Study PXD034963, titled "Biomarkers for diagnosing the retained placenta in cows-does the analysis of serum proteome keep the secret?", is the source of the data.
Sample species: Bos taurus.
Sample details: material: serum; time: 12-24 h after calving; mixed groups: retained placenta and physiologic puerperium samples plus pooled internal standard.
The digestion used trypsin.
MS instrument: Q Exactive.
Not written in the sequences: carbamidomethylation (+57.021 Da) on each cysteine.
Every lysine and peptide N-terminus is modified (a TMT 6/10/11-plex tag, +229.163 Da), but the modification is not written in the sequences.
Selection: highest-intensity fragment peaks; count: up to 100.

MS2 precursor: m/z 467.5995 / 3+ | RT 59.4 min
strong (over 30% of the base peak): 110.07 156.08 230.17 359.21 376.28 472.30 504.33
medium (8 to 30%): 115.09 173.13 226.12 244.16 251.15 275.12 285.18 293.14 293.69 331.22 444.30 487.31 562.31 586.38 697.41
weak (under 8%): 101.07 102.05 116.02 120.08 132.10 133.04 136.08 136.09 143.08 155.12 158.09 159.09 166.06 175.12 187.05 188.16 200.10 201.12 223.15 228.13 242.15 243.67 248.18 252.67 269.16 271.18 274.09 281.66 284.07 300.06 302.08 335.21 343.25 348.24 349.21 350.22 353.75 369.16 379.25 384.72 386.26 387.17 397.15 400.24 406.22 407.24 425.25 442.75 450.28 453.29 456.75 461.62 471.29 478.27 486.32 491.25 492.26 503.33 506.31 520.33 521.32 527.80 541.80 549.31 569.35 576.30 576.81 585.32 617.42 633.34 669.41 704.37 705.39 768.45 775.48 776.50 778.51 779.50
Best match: ELPQAAGVLHH 99%
Error: -0.6 ppm | Matched intensity: 47% | Backbone bonds with an ion: 9 of 10 | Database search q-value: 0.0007 | Measured neutral mass: 1399.777 Da | Cleavage: one end was not made by the enzyme | Residues whose order the peaks leave open: G7-V8
Explained peaks: 101.07 Imm-Q | 102.05 Imm-E | 110.07 Imm-H | 156.08 y1 | 200.10 int. AAG | 228.13 int. AGV | 230.17 whole tag | 275.12 y2-H2O | 281.66 y5++ | 293.14 y2 | 331.22 a1 | 350.22 int. VLH | 359.21 b1 | 406.22 y3 | 407.24 int. GVLH | 444.30 a2 | 472.30 b2 | 562.31 y5 | 569.35 b3 | 633.34 y6 | 669.41 a4 | 697.41 b4 | 768.45 b5